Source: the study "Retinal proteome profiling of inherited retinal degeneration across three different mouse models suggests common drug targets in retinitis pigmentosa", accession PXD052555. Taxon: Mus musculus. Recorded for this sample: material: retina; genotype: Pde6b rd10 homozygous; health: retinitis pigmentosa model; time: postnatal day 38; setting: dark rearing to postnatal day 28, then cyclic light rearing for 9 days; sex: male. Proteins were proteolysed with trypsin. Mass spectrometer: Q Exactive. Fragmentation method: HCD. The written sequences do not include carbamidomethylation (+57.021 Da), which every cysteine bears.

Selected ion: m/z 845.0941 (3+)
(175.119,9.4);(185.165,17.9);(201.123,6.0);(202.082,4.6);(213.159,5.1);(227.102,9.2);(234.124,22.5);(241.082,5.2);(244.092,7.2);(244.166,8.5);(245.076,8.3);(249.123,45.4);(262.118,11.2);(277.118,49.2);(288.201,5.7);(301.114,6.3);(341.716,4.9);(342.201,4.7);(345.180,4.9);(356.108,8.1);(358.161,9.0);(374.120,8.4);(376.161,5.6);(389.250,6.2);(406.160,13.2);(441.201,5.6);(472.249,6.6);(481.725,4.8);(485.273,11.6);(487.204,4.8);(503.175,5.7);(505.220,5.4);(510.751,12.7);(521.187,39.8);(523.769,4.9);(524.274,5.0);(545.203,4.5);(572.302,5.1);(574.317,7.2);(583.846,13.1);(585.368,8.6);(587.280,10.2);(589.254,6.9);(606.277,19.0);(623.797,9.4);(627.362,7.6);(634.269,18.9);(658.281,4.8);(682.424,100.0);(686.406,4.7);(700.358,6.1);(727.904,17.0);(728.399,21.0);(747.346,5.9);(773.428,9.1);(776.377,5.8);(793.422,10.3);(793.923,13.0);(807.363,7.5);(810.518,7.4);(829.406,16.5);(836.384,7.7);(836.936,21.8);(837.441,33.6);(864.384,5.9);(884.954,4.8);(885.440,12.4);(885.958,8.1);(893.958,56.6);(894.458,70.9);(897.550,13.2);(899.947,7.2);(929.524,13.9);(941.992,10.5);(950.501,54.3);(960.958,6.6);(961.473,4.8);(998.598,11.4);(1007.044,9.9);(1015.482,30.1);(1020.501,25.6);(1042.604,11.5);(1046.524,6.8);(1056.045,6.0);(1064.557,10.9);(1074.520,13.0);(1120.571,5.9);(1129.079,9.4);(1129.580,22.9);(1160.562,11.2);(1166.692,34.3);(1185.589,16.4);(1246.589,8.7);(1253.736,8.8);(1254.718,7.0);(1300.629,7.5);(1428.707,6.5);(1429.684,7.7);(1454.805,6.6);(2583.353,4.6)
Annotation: 175.119 = y1 +R, 288.201 = y2 +L, 389.250 = y3 +T, 585.368 = y5 +PV, 682.424 = y6 +P, 341.716 = y6 2+, 810.518 = y7 +K, 897.550 = y8 +S, 998.598 = y9 +T, 1166.692 = y11 +PA, 583.846 = y11 2+, 627.362 = y12 2+ +S, 1454.805 = y14 +SN, 727.904 = y14 2+, 793.422 = y15 2+ +M, 836.936 = y16 2+ +S, 893.958 = y17 2+ +N, 950.501 = y18 2+ +I, 1007.044 = y19 2+ +I, 1064.557 = y20 2+ +D, 1129.079 = y21 2+ +E, 277.118 = b2 +FE, 406.160 = b3 +E, 521.187 = b4 +D, 634.269 = b5 +I, 884.954 = y17-H2O 2+, 885.440 = y17-NH3 2+, 941.992 = y18-NH3 2+, 1056.045 = y20-NH3 2+, 1120.571 = y21-NH3 2+, 503.175 = b4-H2O, 249.123 = a2, 606.277 = a5, 201.123 = internal VT, 202.082 = internal NS, 245.076 = internal ED, 342.201 = internal DII, 356.108 = internal EED-H2O, 358.161 = internal EDI, 374.120 = internal EED, 485.273 = internal PATSK, 487.204 = internal EEDI, 793.923 = y15 2+ isotope, 837.441 = y16 2+ isotope, 894.458 = y17 2+ isotope, 1129.580 = y21 2+ isotope
Possible identities:
1. FEEDIINSMSNSPATSKPPVTLR (confidence 99%)
Modified residues: none
Chemical formula: C109H177N29O38S
Monoisotopic mass: 2532.2530 Da
Mass error: +2.9 ppm
Explained intensity: 63%
Cleavages seen: 18 of 22
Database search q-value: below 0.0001
Protein match: Poly(rC)-binding protein 3 (Pcbp3, P57722)
Position in protein: 111-133
Order taken from the database: F1-E2, S10-N11, P13-A14, P19-V20